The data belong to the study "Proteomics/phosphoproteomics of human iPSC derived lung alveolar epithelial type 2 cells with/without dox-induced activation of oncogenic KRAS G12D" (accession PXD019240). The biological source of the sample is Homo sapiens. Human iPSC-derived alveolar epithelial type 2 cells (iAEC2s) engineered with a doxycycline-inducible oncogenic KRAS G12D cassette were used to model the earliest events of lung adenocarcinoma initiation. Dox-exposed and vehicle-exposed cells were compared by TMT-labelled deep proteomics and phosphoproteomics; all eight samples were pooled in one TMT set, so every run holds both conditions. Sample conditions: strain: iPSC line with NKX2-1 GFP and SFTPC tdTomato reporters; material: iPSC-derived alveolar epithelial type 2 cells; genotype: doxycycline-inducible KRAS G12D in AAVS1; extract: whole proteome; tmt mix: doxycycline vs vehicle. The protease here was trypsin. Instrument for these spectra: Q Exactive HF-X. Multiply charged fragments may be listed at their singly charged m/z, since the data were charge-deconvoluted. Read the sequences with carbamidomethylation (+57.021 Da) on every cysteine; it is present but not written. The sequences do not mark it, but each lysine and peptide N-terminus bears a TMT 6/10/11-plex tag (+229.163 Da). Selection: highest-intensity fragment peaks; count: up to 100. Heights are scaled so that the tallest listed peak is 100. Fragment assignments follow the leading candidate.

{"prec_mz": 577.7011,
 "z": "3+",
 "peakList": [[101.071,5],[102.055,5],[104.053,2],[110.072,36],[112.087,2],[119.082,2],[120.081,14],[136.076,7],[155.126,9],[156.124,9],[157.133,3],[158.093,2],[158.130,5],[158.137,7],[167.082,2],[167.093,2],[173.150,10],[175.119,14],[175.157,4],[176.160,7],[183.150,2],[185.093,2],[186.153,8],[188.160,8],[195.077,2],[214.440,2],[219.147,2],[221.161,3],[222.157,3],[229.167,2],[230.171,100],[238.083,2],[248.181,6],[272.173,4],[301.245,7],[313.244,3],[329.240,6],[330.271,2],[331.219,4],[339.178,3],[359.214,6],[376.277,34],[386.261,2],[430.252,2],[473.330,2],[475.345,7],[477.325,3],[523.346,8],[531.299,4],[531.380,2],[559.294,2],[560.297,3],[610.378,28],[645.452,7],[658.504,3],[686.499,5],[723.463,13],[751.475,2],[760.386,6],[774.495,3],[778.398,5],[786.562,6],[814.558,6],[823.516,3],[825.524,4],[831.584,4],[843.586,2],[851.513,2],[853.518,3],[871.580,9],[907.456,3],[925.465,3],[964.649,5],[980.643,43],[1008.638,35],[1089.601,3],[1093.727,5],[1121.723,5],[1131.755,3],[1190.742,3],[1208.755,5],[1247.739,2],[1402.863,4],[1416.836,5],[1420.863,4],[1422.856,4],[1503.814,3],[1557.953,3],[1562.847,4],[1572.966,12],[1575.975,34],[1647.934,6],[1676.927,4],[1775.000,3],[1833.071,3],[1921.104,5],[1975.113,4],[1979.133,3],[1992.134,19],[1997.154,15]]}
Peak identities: 101.071 is imm Q | 110.072 is imm H | 120.081 is imm F | 230.171 is whole tag | 301.245 is a_1 | 329.240 is b_1 | 376.277 is y_1 | 523.346 is y_2 | 610.378 is y_3 | 658.504 is a_2 | 686.499 is b_2 | 723.463 is y_4 | 786.562 is a_3 | 814.558 is b_3 | 843.586 is a_4 | 871.580 is b_4 | 980.643 is a_5 | 1008.638 is b_5 | 1093.727 is a_6 | 1121.723 is b_6 | 1190.742 is b_7-18 | 1208.755 is b_7 | 1402.863 is y_8
Putative peptide: VKQGHISFK
Certainty: firm
Elemental formula: C72[13C]12H138N17[15N]3O18
Monoisotopic mass: 1730.0812 Da
Error: +0.2 ppm
Share of listed intensity explained: 51%
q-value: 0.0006
Species: Homo sapiens
Residues whose order the peaks leave open: none